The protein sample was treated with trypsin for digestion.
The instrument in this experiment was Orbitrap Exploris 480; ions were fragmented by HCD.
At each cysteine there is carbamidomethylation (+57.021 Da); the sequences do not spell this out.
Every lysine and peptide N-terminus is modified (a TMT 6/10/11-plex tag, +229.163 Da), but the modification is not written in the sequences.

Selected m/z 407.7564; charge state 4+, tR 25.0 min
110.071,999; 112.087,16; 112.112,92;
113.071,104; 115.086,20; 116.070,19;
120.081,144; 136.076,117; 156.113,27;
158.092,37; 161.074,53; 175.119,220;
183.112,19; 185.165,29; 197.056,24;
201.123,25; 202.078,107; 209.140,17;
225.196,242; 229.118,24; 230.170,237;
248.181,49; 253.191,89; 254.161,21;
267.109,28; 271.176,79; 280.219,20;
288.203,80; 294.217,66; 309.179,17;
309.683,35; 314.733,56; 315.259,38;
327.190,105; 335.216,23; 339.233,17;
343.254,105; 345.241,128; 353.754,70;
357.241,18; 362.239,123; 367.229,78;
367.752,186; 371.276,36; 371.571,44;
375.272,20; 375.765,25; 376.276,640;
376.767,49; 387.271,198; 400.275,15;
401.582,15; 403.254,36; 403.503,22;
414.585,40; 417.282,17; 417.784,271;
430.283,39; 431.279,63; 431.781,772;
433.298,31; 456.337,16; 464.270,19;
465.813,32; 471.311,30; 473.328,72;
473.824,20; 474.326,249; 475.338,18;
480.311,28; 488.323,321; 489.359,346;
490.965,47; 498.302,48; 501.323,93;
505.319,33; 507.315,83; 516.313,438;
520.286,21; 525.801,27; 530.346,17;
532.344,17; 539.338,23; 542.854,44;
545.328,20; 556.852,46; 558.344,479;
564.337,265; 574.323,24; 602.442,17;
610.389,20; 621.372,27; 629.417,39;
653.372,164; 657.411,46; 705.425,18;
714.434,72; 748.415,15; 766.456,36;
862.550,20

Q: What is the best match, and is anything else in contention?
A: KFQLHEVIR
Confidence: very high

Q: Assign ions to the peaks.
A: imm(H) at 110.071 | imm(R-NH3) at 112.087 | imm(F) at 120.081 | y1-NH3 at 158.092 | y1 at 175.119 | int(EV-CO) at 201.123 | int(EV) at 229.118 | tag ion at 230.170 | int(HE) at 267.109 | y2-NH3 at 271.176 | y2 at 288.203 | b1 2+ at 294.217 | y5 2+ at 327.190 | b2 2+ at 367.752 | b5 3+ at 371.571 | y3 at 387.271 | precursor-H2O 4+ at 403.254 | precursor-NH3 4+ at 403.503 | b6 3+ at 414.585 | b3 2+ at 431.781 | b4 2+ at 488.323 | y4-H2O at 498.302 | y4 at 516.313 | b5 2+ at 556.852 | b6 2+ at 621.372 | y5 at 653.372 | y6 at 766.456 | b3 at 862.550

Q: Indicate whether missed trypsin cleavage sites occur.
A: 1, after K1.